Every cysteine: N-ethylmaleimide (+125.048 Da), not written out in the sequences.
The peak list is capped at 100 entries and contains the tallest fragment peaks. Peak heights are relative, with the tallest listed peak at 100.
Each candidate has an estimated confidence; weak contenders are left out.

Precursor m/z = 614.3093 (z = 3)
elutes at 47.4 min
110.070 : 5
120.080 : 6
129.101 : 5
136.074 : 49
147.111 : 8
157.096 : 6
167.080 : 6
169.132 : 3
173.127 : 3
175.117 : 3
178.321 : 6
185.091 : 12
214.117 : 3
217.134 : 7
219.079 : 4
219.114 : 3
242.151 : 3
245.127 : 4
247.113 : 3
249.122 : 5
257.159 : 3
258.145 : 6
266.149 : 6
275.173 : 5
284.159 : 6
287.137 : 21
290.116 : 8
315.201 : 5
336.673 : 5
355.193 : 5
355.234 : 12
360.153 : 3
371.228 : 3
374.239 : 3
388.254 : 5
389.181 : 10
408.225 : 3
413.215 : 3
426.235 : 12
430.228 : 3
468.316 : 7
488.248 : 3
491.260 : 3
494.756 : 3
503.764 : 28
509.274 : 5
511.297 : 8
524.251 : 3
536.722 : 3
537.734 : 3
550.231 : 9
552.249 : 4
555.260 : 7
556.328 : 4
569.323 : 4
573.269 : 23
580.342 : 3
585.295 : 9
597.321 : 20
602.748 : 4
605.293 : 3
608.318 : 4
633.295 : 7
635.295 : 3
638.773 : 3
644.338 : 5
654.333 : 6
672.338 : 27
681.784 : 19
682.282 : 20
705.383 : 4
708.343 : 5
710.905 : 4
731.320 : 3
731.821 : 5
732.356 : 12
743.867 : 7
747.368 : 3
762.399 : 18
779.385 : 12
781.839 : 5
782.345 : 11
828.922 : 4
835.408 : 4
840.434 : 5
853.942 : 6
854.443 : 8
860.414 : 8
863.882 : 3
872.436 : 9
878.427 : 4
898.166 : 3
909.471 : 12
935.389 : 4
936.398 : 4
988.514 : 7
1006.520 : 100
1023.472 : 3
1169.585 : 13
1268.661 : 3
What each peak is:
* 110.070 = H immonium
* 120.080 = F immonium
* 129.101 = y1-H2O
* 136.074 = Y immonium
* 147.111 = y1
* 157.096 = a2
* 167.080 = b2-H2O
* 185.091 = b2
* 217.134 = int PF-CO
* 219.079 = int AM[Oxidation]
* 219.114 = int M[Oxidation]V-CO
* 242.151 = int VAA
* 245.127 = int PF
* 247.113 = int M[Oxidation]V
* 257.159 = y2-H2O
* 258.145 = y2-NH3
* 266.149 = b3-H2O
* 275.173 = y2
* 284.159 = b3
* 290.116 = int AAM[Oxidation]
* 355.193 = b4
* 374.239 = y3
* 408.225 = b5-H2O
* 426.235 = b5
* 503.764 = y9(2+)
* 509.274 = b6-CH4SO
* 511.297 = y4
* 555.260 = b6-H2O
* 573.269 = b6
* 585.295 = y10(2+)
* 654.333 = b7-H2O
* 672.338 = b7
* 705.383 = y6
* 708.343 = y12(2+)
* 743.867 = y13(2+)
* 762.399 = y7
* 779.385 = y14(2+)
* 828.922 = y15(2+)
* 835.408 = b8
* 840.434 = y16-CH4SO(2+)
* 872.436 = y16(2+)
* 909.471 = y8
* 1006.520 = y9
* 1169.585 = y10
* 1268.661 = y11
Leading candidate: PSVAAM[Oxidation]VYPFGGHHVQK
Probability: 99%
Chemical formula: C84H125N23O22S
Monoisotopic mass: 1839.9090 Da
Precursor mass error: -1.6 ppm
Bonds covered: 15 of 16
Precursor neutral mass: 1839.906 Da
Cleavage: one end was not made by the enzyme
Residues whose order the peaks leave open: G12-H13

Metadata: Organisms in this study: Yarrowia lipolytica and Rhodotorula toruloides. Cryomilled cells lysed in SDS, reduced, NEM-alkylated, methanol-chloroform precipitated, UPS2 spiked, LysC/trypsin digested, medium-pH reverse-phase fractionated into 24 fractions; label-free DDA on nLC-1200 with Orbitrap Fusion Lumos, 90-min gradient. Sample conditions: strain: IFO0880; material: cells; method: label-free data-dependent acquisition, Orbitrap Fusion Lumos. Protein digestion was performed with trypsin. Fragmentation was carried out by HCD.